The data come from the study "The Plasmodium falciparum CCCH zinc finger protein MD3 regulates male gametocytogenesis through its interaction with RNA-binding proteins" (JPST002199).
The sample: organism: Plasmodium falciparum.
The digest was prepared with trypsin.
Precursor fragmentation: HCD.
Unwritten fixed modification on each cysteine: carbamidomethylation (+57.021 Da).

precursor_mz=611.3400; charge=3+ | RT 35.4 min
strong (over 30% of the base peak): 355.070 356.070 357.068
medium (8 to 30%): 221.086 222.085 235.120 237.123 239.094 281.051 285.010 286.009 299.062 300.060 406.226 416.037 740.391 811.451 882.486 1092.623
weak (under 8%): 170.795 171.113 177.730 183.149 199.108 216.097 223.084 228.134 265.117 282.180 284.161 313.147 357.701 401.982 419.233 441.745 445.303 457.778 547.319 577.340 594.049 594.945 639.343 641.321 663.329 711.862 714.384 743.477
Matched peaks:
m/z 577.340: y5
m/z 714.384: y6
m/z 357.701: y6++
m/z 811.451: y7
m/z 406.226: y7++
m/z 882.486: y8
m/z 441.745: y8++
m/z 1092.623: y10
m/z 199.108: b2
m/z 641.321: b6
m/z 740.391: b7
m/z 171.113: a2
Match: TPTNINVPIAPHVSLMK [strong]
Mods: none
Elemental formula: C82H138N22O23S
Monoisotopic mass: 1831.0026 Da
Precursor error: -2.4 ppm
Explained intensity: 18%
Cleavages seen: 7 of 16
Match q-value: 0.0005
Precursor neutral mass: 1830.998 Da